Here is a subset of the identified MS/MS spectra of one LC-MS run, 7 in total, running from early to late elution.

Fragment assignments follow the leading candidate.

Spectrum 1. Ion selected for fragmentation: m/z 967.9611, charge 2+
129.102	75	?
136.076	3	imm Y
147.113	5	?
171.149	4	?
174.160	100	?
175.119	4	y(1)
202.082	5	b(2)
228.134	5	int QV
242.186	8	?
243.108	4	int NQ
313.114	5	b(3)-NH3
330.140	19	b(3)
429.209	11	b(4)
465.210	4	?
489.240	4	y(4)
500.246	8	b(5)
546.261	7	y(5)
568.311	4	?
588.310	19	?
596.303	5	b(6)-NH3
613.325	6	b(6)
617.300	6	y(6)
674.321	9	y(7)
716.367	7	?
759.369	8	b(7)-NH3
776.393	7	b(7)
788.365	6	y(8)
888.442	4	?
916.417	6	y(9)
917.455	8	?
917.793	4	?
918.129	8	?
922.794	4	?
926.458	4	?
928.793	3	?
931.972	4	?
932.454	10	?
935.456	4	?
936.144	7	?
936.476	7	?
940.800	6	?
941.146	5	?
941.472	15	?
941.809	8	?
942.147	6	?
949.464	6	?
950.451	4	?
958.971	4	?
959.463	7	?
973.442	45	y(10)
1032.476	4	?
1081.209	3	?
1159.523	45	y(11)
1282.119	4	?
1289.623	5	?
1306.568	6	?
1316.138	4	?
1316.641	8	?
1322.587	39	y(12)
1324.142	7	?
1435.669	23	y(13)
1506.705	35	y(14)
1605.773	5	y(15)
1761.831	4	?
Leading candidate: SNQVALYWGQNGAGGQER 99%
PTMs: none

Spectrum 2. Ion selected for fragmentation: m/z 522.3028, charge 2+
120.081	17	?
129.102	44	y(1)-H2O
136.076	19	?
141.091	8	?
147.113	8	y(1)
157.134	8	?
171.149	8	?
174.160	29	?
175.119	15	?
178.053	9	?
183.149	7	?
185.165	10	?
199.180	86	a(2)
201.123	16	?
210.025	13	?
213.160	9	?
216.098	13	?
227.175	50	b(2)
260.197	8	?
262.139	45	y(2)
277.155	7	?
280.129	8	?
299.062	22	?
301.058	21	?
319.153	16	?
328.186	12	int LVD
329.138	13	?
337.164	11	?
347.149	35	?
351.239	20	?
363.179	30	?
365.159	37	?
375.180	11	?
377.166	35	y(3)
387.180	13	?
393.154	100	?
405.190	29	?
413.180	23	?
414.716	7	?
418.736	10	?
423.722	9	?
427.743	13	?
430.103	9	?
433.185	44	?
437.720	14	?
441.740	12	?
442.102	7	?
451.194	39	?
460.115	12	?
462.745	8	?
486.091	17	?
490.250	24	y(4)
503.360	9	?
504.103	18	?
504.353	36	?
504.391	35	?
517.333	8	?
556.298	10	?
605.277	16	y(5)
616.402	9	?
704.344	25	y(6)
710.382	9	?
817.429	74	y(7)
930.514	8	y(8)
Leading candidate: IILVDIN(deam)DK 99%
PTMs: deamidation on N7

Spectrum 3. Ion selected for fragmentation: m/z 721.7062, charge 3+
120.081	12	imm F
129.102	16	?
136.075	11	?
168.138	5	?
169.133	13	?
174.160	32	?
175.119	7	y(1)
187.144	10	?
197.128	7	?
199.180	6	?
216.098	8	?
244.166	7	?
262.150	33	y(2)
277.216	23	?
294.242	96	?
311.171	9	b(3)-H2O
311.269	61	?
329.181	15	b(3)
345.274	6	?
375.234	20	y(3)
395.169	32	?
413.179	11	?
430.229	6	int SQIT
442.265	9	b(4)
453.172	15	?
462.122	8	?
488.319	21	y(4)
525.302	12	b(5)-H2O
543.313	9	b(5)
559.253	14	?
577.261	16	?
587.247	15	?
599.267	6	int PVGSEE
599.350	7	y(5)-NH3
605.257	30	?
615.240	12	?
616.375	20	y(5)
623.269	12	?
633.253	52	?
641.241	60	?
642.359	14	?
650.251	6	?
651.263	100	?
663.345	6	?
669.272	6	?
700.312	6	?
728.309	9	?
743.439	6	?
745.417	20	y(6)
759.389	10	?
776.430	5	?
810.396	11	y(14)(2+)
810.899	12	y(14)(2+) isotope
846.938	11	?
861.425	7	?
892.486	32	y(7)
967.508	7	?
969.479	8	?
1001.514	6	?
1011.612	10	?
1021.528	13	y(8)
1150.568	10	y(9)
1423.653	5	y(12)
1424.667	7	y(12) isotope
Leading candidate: LSQITPVGSEEEFEQLLSR selected as M+1 99%
PTMs: none

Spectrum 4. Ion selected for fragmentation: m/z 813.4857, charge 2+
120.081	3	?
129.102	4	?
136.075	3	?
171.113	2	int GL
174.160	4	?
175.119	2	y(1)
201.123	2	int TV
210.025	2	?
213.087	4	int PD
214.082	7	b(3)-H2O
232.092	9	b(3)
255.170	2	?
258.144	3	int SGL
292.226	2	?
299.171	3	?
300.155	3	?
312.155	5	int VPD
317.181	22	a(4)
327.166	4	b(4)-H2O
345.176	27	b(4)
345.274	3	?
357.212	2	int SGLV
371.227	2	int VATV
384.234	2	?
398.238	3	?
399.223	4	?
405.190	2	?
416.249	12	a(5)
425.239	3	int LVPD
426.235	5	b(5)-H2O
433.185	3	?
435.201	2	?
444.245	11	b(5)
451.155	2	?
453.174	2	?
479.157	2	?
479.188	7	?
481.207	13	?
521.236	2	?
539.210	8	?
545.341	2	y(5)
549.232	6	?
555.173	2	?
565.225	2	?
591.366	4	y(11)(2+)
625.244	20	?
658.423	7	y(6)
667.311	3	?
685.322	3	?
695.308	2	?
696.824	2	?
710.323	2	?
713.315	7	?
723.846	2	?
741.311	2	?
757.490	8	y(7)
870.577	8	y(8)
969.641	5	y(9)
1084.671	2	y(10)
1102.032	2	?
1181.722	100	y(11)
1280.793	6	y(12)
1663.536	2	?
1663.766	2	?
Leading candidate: SSGLVPDVIVIVATVR selected as M+1 99%
PTMs: none

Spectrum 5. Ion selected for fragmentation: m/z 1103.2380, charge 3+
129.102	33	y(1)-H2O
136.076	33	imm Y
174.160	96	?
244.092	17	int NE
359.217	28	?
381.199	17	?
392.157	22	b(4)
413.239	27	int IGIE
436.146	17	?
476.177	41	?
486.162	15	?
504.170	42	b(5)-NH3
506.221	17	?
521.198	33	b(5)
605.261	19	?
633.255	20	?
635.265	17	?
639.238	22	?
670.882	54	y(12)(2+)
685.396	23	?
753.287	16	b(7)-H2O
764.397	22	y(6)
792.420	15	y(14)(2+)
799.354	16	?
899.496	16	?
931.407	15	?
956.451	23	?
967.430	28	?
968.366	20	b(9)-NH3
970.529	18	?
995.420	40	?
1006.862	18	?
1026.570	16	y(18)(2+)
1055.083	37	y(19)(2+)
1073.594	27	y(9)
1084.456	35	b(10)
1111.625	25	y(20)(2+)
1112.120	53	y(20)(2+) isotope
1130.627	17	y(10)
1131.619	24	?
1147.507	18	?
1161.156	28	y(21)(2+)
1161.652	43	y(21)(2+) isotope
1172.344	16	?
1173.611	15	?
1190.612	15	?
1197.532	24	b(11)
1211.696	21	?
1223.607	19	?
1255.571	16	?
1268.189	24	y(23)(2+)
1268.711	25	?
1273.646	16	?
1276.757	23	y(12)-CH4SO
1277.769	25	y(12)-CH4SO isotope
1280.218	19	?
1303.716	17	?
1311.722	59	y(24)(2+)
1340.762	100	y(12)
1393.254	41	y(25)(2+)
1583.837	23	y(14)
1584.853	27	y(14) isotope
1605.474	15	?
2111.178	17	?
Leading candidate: YGGNEYSDVVIGIELLNEPLGPVLNM(ox)DKLK selected as M+2 90%
PTMs: oxidation on M26

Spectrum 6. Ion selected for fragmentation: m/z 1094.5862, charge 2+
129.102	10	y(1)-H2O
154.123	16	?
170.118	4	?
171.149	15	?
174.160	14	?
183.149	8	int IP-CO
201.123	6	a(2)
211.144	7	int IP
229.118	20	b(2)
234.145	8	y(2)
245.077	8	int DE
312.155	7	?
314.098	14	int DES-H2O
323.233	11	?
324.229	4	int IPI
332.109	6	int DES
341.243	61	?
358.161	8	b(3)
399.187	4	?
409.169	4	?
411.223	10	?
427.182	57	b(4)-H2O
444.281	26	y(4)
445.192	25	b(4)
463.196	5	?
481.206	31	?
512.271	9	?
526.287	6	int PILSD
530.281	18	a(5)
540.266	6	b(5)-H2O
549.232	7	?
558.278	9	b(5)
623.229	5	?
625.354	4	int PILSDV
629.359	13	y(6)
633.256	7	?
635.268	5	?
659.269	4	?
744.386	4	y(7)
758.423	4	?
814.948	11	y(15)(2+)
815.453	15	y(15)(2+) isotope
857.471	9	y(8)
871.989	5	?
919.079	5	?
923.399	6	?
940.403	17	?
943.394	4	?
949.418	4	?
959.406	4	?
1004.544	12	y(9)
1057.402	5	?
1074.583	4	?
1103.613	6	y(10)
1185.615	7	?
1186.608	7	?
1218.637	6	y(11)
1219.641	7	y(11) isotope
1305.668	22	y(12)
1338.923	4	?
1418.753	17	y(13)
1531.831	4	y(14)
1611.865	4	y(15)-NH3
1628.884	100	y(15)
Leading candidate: IDESIPILSDVFLDGQPISK selected as M+2 99%
PTMs: none

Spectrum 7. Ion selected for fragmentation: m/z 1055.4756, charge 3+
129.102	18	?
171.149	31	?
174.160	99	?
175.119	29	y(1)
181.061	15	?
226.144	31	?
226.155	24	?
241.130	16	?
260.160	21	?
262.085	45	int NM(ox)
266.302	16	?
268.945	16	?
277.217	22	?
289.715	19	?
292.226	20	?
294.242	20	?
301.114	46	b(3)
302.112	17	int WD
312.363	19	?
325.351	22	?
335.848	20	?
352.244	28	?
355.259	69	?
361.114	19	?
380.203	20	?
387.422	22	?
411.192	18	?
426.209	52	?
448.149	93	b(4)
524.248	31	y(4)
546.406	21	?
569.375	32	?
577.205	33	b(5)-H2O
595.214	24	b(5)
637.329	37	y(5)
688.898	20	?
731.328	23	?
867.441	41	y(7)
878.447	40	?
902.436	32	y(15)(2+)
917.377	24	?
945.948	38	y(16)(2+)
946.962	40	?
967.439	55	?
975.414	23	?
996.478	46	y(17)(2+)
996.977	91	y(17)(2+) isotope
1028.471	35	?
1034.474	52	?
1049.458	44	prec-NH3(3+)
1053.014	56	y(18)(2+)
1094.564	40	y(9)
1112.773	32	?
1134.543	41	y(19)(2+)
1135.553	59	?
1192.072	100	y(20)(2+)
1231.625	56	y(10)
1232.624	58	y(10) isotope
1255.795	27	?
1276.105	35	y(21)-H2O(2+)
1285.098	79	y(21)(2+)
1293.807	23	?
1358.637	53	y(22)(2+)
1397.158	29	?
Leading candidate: DANM(ox)FWDYLTSNEESIHQVMVLFSDR selected as M+1 99%
PTMs: oxidation on M4

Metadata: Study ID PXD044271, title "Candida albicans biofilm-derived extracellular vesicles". Biological source: Candida albicans. Proteomic identification of proteins carried by extracellular vesicles isolated from 48-h biofilms of Candida albicans, used to study the vesicles' roles in caspofungin tolerance, biofilm detachment and proteolytic activity. The deposited run covers vesicles from strain SC5314. Biofilm EVs (20 µg protein) lysed in SDS with sonication, TCA precipitated, SP3 bead cleanup, DTT/IAA, Trypsin/Lys-C digestion; nanoLC (PepMap C18) coupled to Q Exactive, data-dependent MS/MS, Mascot search against Swiss-Prot Fungi. Experimental condition: strain: SC5314; material: biofilm-derived extracellular vesicles; medium: RPMI 1640 with HEPES; time: 48 h biofilm growth. Protein cleavage by trypsin. What were the spectra measured on? Q Exactive HF.